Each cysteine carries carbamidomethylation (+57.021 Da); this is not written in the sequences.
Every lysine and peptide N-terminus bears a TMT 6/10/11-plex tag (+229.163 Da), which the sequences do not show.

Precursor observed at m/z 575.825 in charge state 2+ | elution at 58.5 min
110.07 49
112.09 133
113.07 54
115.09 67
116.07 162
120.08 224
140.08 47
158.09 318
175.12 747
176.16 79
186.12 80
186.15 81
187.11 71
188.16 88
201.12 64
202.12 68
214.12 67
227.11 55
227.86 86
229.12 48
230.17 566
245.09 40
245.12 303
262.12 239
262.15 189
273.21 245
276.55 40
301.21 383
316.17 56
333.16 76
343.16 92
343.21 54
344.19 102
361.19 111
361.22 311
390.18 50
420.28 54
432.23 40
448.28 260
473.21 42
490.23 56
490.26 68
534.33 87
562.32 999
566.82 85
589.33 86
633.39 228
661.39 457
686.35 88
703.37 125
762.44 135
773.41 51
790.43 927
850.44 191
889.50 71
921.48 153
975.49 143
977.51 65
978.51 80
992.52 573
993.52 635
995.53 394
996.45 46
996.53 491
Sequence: AFNVEVSR (99%)
Formula: C48[13C]4H84N13[15N]O15
Theoretical neutral mass: 1149.6345 Da
Bonds covered: 7 of 7
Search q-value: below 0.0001
Protein's organism: Drosophila melanogaster
Order not fixed by the main ion series: none
Peaks accounted for: 112.09 is imm(R-NH3) | 120.08 is imm(F) | 158.09 is y1-NH3 | 175.12 is y1 | 186.12 is internal-NV-CO | 187.11 is internal-VS | 201.12 is internal-VE-CO | 214.12 is internal-NV | 229.12 is internal-VE | 230.17 is whole tag | 245.12 is y2-NH3 | 262.12 is internal-FN | 262.15 is y2 | 273.21 is a1 | 301.21 is b1 | 343.16 is internal-NVE | 343.21 is y3-H2O | 344.19 is y3-NH3 | 361.19 is internal-FNV | 361.22 is y3 | 420.28 is a2 | 448.28 is b2 | 490.23 is internal-FNVE | 490.26 is y4 | 534.33 is a3 | 562.32 is b3 | 566.82 is parent-H2O++ | 589.33 is y5 | 633.39 is a4 | 661.39 is b4 | 686.35 is y6-NH3 | 703.37 is y6 | 762.44 is a5 | 773.41 is b5-NH3 | 790.43 is b5 | 850.44 is y7 | 889.50 is b6

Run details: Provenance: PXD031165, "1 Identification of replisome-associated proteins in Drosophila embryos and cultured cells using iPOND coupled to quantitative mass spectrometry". Organism of origin: Drosophila melanogaster. Conditions of this sample: extract: iPOND streptavidin pull-down of EdU-labelled nascent chromatin; multiplexed conditions: EdU pulse and thymidine chase replicates. Digestion protease: trypsin. Peptides were fragmented with HCD.